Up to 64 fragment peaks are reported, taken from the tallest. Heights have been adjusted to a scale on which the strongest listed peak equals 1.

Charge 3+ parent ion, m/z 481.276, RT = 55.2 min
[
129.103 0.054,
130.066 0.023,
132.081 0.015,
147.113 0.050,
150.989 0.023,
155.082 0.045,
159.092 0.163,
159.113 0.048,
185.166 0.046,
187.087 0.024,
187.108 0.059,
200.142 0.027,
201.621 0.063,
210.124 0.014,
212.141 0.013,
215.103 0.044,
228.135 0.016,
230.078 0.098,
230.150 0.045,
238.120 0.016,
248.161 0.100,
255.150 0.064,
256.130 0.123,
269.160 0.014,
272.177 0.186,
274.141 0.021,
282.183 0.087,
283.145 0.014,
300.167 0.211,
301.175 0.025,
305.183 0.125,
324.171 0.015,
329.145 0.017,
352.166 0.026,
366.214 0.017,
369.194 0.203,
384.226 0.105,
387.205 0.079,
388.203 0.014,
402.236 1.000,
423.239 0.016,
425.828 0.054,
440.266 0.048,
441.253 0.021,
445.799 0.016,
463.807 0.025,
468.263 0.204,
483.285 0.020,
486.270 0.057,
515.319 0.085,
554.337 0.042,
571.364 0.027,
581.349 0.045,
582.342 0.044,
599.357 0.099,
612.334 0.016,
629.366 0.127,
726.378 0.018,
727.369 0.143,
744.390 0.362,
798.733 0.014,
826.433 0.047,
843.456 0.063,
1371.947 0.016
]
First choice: WLSVLVDNLPGTK
Probability correct: 99%
Close rivals: none
Chemical formula: C67H108N16O19 | Monoisotopic mass: 1440.7977 Da | Observed mass: 1440.806 Da
Identified fragments: y4 at 402.236 | y7 at 744.390 | b2 at 300.167 | b4-H2O at 468.263 | b3-H2O at 369.194 | a2 at 272.177 | imm(W) at 159.092 | y7-NH3 at 727.369 | y6 at 629.366 | y3 at 305.183 | PGT internal at 256.130 | y4-H2O at 384.226 | y2 at 248.161 | b5 at 599.357 | DN internal at 230.078 | y5 at 515.319 | b3 at 387.205 | y4²⁺ at 201.621 | y8 at 843.456 | SV internal at 187.108 | b4 at 486.270 | y1-H2O at 129.103 | y1 at 147.113 | SV-CO internal at 159.113 | y8-NH3 at 826.433 | PG internal at 155.082 | b5-H2O at 581.349 | y2-H2O at 230.150 | VD internal at 215.103 | NL-CO internal at 200.142 | a5 at 571.364 | y7-H2O at 726.378 | VDN internal at 329.145 | PGT-H2O internal at 238.120 | NL internal at 228.135 | y6-NH3 at 612.334

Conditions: Biological source: Homo sapiens. Fragmentation method: HCD.